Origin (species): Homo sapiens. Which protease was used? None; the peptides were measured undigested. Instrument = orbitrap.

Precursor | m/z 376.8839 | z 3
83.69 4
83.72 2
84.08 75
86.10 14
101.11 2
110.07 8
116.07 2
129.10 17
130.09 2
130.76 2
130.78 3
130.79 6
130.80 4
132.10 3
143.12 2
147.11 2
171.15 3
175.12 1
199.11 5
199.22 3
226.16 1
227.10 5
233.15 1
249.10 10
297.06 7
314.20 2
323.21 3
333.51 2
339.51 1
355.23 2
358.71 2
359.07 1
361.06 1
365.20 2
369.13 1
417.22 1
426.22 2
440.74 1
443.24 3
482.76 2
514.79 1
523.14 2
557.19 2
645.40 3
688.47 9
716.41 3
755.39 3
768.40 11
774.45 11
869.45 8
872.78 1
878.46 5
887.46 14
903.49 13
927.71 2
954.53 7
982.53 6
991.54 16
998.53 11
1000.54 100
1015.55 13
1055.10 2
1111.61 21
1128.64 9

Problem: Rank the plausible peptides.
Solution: KPEEQRKTL
Conf.: 99%

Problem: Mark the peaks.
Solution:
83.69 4 ?
83.72 2 ?
84.08 75 imm. K-NH3
86.10 14 imm. L/I
101.11 2 a(1)
110.07 8 ?
116.07 2 ?
129.10 17 ?
130.09 2 ?
130.76 2 ?
130.78 3 ?
130.79 6 ?
130.80 4 ?
132.10 3 y(1)
143.12 2 ?
147.11 2 ?
171.15 3 ?
175.12 1 ?
199.11 5 ?
199.22 3 ?
226.16 1 b(2)
227.10 5 ?
233.15 1 y(2)
249.10 10 ?
297.06 7 ?
314.20 2 y(5)-H2O++
323.21 3 y(5)++
333.51 2 ?
339.51 1 ?
355.23 2 ?
358.71 2 ?
359.07 1 ?
361.06 1 ?
365.20 2 ?
369.13 1 ?
417.22 1 ?
426.22 2 ?
440.74 1 ?
443.24 3 y(7)-H2O++
482.76 2 ?
514.79 1 ?
523.14 2 ?
557.19 2 ?
645.40 3 y(5)
688.47 9 ?
716.41 3 ?
755.39 3 ?
768.40 11 b(6)
774.45 11 y(6)
869.45 8 ?
872.78 1 ?
878.46 5 ?
887.46 14 ?
903.49 13 y(7)
927.71 2 ?
954.53 7 ?
982.53 6 y(8)-H2O
991.54 16 ?
998.53 11 ?
1000.54 100 y(8)
1015.55 13 ?
1055.10 2 ?
1111.61 21 ?
1128.64 9 precursor

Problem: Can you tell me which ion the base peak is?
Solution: At m/z 1000.54: y(8), corresponding to the last 8 residues (PEEQRKTL), charge 1+.

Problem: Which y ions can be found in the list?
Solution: y1, y2, y5, y6, y7 and y8.

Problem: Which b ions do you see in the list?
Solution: b2 and b6.